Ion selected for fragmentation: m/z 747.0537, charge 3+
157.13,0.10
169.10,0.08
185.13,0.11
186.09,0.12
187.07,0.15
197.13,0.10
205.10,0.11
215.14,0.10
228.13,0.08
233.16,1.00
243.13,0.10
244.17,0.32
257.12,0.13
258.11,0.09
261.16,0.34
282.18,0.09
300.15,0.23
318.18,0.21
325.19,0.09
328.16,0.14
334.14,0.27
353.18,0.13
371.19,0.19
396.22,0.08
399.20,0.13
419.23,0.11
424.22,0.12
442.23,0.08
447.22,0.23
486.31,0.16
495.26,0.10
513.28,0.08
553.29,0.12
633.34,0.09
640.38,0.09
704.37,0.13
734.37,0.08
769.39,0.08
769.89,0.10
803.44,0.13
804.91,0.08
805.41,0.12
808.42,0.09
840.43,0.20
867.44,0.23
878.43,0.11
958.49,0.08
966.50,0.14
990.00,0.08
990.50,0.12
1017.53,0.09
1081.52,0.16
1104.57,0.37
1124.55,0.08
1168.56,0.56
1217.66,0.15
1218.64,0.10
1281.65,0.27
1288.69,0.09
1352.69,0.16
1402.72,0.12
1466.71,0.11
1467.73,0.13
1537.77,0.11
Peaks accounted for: 244.17 y2 | 486.31 y5 | 633.34 y6 | 704.37 y7 | 867.44 y8 | 966.50 y9 | 1081.52 y10 | 1168.56 y11 | 1281.65 y12 | 1352.69 y13 | 1466.71 y14 | 1537.77 y15 | 769.39 y15²⁺ | 804.91 y16²⁺ | 840.43 y17²⁺ | 990.00 y20²⁺ | 261.16 b2 | 318.18 b3 | 447.22 b4 | 958.49 b10 | 640.38 y7-CH4SO | 803.44 y8-CH4SO | 1104.57 y11-CH4SO | 1217.66 y12-CH4SO | 1288.69 y13-CH4SO | 1402.72 y14-CH4SO | 233.16 a2 | 419.23 a4 | 157.13 internal-IA-CO | 185.13 internal-IA | 186.09 internal-AN | 187.07 internal-GE | 205.10 internal-FG | 215.14 internal-EI-CO | 243.13 internal-EI | 257.12 internal-AAN | 300.15 internal-GEI | 328.16 internal-AAAN | 334.14 internal-FGE | 371.19 internal-GEIA | 769.89 y15²⁺ isotope | 805.41 y16²⁺ isotope | 990.50 y20²⁺ isotope | 1467.73 y14 isotope
Matches:
1) LFGEIAAANALSDVYAM[Oxidation]GGKPK (confident, 99%)
Molecular formula: C100H159N25O31S
Calculated mass: 2238.1355 Da
Precursor error: +1.7 ppm
Explained intensity: 81%
Cleavages seen: 17 of 21
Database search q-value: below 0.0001
Source protein: Selenide, water dikinase (selD, Q6MK42)
Position in protein: 79-100
Taxon: Bdellovibrio bacteriovorus
Measured neutral mass: 2238.139 Da
Order taken from the database: L1-F2, G18-K20, P21-K22

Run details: Conditions of this sample: organism: Bdellovibrio bacteriovorus; material: cells; extract: whole cell extract; method: Q Exactive, HCD, 120 min gradient. The digesting enzyme was trypsin. Method used for fragmentation: HCD.